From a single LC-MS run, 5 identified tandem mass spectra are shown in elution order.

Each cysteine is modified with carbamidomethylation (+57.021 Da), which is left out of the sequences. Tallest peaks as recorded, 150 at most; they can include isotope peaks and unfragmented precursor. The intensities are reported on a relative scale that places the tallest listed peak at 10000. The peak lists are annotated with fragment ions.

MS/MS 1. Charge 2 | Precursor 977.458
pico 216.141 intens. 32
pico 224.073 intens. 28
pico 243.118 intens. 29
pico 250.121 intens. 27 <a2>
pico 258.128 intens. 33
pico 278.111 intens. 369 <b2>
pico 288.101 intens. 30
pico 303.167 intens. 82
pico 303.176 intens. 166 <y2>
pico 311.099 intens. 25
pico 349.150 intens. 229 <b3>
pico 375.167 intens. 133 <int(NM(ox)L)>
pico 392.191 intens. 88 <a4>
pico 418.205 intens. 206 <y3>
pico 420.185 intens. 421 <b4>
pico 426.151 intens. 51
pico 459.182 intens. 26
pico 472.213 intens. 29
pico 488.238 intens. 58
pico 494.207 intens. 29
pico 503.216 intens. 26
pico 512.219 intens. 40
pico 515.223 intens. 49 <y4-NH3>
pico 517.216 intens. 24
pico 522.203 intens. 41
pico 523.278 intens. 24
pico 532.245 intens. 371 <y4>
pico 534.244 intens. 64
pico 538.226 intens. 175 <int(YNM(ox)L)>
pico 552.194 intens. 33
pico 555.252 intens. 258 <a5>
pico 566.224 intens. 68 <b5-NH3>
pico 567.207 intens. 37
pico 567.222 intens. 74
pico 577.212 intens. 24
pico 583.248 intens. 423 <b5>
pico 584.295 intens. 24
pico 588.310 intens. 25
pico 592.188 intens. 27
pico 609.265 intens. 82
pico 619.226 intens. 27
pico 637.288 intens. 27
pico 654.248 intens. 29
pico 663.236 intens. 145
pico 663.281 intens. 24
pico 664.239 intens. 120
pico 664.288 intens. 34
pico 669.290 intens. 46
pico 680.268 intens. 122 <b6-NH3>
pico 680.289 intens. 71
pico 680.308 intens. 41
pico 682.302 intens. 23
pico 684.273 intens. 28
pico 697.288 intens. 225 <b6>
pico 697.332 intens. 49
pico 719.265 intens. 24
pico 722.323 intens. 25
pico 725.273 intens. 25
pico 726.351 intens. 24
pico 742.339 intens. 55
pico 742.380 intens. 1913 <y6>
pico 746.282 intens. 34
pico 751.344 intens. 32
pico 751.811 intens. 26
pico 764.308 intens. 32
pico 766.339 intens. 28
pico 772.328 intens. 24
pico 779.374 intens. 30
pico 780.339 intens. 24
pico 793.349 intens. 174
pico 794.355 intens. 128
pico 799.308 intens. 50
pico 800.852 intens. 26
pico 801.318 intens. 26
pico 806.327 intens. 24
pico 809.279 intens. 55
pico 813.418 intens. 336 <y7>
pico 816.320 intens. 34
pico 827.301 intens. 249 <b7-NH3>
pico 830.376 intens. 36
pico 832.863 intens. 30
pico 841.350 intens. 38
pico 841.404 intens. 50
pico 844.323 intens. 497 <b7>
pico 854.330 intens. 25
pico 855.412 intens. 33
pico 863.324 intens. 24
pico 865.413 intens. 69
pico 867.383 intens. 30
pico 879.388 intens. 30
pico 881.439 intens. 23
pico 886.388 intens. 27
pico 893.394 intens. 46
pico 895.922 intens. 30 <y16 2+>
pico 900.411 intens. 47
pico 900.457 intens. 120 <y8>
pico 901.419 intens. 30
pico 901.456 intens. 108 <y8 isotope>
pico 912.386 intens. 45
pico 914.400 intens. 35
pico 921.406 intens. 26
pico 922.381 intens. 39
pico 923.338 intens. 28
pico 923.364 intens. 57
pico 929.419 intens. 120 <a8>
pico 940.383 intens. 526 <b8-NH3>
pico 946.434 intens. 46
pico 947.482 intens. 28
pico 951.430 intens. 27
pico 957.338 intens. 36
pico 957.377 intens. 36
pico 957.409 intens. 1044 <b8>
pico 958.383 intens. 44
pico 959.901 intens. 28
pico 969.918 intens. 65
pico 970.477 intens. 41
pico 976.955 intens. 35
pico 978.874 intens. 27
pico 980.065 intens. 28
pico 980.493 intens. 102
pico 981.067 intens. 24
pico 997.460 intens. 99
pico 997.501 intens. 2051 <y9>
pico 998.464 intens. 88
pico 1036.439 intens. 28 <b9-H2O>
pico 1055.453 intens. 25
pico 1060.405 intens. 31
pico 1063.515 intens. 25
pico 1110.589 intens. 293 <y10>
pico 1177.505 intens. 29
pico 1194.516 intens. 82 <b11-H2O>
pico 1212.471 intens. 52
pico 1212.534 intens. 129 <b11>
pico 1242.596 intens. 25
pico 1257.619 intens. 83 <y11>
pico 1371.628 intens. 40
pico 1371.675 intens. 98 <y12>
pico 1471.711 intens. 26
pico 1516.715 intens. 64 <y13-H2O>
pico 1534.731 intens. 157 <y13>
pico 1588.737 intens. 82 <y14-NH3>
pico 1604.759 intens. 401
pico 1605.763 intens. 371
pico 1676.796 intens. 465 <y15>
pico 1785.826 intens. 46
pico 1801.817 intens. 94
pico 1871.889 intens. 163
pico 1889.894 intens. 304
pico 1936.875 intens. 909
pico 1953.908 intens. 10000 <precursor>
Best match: YNAAYNM(ox)LPSAPINDQR - secure, 99%
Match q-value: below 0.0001

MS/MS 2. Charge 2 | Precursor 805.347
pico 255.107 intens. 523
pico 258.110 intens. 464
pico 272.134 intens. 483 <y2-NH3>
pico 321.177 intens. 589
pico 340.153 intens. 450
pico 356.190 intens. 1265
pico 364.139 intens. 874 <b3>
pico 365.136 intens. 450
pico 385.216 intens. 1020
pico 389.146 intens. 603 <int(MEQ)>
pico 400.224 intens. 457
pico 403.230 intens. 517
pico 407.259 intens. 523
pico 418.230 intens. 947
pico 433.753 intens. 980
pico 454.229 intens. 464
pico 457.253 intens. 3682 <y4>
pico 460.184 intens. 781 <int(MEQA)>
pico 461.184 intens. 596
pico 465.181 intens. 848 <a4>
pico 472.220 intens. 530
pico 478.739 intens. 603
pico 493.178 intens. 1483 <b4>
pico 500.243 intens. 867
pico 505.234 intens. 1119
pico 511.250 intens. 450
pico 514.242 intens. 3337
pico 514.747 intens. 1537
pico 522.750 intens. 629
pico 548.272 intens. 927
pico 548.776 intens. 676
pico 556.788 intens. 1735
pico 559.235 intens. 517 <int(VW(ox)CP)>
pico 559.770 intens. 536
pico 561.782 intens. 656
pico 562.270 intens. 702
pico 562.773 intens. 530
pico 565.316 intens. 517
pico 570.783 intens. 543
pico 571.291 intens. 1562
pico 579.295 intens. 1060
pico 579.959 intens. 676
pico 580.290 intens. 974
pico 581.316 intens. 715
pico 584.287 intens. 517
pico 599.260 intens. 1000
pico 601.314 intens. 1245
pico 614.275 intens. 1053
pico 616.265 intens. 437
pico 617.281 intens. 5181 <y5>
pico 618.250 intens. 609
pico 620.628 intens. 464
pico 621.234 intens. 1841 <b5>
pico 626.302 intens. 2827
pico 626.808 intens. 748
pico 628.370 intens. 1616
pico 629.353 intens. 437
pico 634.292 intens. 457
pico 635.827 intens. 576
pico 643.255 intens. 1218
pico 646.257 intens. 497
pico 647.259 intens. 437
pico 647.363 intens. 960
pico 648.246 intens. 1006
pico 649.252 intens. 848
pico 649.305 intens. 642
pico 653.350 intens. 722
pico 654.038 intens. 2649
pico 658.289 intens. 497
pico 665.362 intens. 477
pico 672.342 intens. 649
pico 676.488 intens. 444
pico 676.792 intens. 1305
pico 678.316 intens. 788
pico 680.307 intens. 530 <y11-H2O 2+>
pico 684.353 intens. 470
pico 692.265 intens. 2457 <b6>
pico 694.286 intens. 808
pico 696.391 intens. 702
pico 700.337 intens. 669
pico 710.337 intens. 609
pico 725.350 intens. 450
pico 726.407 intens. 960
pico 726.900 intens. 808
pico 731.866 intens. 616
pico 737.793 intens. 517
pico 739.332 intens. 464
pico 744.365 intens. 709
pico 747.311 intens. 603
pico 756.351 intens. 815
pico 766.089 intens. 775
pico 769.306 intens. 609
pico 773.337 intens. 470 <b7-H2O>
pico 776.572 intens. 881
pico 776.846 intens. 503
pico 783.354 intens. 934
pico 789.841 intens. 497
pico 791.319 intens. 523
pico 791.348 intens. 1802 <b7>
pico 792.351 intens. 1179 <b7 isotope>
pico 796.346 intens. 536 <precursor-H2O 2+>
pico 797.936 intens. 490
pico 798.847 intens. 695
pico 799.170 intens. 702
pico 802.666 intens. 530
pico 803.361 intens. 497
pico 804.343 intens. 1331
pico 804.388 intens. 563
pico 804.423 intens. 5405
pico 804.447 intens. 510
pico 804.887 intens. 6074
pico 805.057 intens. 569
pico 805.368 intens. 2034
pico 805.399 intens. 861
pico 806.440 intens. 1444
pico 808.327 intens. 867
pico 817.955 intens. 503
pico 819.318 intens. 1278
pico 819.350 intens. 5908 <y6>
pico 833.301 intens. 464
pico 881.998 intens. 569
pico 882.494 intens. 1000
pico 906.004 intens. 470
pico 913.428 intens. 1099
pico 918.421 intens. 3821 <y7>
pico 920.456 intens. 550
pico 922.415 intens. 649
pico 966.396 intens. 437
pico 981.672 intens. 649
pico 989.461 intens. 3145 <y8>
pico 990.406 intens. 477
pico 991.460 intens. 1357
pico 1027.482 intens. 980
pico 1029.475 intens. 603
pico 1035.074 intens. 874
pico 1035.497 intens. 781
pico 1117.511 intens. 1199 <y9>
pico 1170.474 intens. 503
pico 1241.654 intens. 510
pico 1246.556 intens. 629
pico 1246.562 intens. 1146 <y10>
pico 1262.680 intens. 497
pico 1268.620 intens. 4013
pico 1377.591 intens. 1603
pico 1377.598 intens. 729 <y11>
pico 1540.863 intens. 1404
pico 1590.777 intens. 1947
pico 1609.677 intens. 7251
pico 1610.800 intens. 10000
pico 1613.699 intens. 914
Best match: TMMEQAVW(ox)CPANR - probable, 95%

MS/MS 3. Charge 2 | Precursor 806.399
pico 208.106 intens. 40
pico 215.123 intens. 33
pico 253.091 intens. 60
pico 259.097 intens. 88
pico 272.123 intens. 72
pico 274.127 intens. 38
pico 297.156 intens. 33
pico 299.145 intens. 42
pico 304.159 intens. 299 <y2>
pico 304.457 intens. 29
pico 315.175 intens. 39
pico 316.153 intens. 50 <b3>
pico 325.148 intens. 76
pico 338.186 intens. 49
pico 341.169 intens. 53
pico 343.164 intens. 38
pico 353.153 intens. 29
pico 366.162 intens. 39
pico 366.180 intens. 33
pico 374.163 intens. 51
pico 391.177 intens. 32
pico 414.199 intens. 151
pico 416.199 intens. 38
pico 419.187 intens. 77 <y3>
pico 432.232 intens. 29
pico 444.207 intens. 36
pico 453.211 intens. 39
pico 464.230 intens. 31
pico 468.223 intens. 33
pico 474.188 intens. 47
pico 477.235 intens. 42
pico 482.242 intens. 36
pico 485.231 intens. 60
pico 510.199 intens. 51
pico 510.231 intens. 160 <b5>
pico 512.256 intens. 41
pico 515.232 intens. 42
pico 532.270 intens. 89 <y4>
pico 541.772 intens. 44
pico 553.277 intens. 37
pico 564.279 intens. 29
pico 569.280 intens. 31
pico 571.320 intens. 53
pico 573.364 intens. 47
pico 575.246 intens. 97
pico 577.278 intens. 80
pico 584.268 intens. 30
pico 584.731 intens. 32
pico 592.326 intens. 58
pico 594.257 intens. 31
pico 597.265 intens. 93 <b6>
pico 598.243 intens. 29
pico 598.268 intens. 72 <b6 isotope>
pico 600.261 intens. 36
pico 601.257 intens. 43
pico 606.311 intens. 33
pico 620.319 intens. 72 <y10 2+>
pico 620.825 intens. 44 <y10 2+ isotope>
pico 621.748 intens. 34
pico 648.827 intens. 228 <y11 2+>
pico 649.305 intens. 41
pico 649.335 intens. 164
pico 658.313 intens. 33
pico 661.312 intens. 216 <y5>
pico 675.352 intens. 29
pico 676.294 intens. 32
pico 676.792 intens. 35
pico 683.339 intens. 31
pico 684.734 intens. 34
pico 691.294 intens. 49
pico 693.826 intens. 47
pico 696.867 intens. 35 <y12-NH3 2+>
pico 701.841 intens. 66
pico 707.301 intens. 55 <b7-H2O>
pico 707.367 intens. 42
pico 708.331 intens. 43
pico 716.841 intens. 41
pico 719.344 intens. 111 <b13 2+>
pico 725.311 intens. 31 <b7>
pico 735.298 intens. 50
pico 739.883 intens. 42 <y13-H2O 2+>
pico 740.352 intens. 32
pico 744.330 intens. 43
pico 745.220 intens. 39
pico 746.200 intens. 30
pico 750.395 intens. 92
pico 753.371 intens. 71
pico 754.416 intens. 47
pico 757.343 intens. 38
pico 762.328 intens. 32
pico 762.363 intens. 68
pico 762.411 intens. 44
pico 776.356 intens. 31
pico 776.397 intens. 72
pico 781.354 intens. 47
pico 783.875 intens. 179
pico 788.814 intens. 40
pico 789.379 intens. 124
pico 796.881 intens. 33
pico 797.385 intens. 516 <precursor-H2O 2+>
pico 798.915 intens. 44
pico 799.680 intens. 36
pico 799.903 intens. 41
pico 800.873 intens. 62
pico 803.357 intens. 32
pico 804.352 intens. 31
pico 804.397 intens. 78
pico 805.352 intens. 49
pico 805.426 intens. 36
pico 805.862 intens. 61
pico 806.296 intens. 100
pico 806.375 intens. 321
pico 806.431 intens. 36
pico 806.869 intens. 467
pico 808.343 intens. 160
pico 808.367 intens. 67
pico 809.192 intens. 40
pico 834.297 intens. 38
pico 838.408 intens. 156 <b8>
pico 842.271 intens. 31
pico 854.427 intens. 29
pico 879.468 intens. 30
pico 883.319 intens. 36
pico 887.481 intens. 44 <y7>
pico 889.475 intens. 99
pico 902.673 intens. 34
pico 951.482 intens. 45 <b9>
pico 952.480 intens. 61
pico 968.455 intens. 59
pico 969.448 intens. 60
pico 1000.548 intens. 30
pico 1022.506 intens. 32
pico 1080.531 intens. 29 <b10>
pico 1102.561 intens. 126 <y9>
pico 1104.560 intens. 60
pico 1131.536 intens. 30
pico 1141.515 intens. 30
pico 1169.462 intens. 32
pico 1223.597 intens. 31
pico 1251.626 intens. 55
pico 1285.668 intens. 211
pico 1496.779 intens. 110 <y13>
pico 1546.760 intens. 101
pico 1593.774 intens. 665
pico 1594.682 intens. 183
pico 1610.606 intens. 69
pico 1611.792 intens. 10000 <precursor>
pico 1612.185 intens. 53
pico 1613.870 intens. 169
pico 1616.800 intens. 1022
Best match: DSLGHSQILELDER - probable, 90%
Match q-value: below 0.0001

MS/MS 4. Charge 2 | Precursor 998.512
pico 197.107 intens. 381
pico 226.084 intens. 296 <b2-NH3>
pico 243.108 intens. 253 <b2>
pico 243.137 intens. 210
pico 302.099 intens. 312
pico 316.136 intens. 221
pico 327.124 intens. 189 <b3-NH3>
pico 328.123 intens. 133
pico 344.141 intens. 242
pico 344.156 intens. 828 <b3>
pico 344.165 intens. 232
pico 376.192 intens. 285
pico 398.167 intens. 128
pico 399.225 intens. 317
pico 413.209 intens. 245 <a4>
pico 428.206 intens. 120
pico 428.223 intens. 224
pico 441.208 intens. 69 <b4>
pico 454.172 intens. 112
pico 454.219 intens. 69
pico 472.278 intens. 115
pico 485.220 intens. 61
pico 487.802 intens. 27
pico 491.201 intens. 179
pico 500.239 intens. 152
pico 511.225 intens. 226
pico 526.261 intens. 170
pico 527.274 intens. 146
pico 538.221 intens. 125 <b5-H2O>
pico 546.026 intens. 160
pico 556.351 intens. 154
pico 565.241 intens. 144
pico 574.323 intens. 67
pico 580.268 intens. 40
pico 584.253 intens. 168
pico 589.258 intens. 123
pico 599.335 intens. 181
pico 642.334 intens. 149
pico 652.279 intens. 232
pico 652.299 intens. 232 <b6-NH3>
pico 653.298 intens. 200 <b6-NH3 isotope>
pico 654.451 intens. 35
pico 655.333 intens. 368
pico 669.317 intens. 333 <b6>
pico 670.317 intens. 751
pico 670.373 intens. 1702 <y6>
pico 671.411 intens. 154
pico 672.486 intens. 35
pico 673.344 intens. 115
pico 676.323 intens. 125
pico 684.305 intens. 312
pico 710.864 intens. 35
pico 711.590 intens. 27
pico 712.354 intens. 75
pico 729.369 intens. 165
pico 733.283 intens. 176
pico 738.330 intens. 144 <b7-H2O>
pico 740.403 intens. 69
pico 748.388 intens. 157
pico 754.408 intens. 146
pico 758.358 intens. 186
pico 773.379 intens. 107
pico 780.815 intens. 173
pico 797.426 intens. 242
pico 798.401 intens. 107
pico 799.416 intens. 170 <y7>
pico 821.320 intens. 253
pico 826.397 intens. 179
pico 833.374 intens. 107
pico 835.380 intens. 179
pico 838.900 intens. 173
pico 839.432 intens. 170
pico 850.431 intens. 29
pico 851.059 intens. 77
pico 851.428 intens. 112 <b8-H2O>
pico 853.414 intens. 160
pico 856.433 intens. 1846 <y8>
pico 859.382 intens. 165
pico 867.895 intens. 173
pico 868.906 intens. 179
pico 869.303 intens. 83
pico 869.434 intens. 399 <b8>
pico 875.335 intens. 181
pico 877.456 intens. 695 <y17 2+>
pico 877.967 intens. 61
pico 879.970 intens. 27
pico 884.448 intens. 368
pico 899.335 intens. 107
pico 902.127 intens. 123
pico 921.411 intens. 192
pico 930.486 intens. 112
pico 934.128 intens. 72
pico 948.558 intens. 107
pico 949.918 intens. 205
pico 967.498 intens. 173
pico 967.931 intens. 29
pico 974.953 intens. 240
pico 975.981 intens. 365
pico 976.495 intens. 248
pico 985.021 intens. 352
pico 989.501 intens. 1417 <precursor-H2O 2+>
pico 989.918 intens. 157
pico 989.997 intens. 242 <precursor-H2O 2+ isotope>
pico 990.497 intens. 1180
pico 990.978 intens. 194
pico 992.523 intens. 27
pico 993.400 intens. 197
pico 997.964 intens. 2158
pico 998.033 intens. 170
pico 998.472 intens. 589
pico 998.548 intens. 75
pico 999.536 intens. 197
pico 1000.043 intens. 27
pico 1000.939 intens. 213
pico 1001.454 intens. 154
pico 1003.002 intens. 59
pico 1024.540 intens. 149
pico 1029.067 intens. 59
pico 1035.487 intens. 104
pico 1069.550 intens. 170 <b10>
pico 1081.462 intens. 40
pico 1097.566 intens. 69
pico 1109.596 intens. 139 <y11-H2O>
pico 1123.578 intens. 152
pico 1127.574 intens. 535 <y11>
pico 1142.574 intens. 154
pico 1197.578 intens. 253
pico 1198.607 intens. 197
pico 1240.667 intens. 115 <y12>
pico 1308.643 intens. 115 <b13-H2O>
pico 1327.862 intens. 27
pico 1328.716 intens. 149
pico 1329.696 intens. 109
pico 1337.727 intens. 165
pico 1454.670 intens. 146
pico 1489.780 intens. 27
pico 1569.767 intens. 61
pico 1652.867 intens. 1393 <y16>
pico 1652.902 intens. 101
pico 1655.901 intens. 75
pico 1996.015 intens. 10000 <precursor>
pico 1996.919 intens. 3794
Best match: NQTPDISISLAGEPSLEPK - secure, 99%
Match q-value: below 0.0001

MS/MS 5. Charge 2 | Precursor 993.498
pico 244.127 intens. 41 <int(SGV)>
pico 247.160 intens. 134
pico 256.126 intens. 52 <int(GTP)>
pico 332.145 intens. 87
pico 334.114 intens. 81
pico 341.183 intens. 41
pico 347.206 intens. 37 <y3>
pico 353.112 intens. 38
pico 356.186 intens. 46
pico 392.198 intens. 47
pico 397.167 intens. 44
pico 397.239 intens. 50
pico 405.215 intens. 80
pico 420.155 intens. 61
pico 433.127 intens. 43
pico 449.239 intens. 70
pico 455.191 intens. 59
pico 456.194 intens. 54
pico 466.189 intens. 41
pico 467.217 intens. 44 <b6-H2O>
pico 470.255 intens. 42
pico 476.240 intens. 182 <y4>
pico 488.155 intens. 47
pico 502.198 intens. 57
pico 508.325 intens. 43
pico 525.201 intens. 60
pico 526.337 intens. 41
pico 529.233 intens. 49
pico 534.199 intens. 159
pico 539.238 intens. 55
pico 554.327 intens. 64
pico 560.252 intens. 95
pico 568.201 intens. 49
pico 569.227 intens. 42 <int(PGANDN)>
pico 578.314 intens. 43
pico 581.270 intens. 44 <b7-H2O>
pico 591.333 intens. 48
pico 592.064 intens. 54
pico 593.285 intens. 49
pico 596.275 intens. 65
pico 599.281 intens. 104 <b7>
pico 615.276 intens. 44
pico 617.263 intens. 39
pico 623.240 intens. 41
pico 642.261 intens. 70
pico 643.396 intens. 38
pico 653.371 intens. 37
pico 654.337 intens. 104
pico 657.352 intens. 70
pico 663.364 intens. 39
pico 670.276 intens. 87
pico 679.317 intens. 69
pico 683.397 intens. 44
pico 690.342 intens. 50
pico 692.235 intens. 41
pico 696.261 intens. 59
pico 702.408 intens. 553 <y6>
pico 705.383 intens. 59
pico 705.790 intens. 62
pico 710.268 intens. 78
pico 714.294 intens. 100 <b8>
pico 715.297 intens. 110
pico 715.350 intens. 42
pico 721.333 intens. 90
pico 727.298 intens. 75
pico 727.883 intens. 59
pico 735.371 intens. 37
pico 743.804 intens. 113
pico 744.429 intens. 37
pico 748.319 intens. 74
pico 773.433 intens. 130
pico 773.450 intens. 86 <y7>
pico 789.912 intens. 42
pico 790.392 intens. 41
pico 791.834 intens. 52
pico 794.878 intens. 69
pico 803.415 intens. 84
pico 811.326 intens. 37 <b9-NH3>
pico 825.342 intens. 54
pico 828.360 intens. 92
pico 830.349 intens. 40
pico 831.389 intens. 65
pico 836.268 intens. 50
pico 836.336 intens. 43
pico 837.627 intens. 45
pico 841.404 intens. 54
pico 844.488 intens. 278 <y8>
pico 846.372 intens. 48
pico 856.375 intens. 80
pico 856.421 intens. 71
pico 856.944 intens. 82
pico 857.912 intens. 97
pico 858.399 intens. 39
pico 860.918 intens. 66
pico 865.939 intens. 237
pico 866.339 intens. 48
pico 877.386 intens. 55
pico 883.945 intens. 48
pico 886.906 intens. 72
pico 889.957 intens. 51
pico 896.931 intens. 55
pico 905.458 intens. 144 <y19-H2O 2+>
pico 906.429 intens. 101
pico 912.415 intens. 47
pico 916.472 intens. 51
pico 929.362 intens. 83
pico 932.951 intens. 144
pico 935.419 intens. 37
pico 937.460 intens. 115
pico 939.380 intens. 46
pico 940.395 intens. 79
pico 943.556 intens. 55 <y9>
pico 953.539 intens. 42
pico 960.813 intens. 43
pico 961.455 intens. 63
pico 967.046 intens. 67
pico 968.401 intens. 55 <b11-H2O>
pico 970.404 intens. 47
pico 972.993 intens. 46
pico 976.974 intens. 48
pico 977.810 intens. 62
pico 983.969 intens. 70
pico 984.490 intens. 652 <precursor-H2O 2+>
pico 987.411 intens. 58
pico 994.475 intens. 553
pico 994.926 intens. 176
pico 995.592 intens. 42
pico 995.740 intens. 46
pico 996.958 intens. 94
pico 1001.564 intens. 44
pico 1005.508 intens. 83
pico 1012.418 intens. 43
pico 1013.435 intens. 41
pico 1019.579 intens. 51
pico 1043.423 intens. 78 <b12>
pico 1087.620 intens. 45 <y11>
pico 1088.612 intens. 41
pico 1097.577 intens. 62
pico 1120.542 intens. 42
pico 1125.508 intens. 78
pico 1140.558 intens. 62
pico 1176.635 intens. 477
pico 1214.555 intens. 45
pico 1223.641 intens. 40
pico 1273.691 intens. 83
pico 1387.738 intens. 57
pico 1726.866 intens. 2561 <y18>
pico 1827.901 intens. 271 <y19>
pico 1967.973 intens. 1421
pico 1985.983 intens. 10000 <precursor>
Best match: TGTPGANDNASGVAALLETAR - probable, 90%
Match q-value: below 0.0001

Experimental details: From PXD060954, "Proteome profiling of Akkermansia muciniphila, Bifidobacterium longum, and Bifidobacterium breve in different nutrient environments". The biological material was derived from Akkermansia muciniphila ATCC BAA-835. Sample conditions: strain: ATCC BAA-835; treatment: monoculture; medium: BHI base medium; material: cell pellet; time: 24 h. The enzyme used for digestion was trypsin. What were the spectra measured on? timsTOF Pro.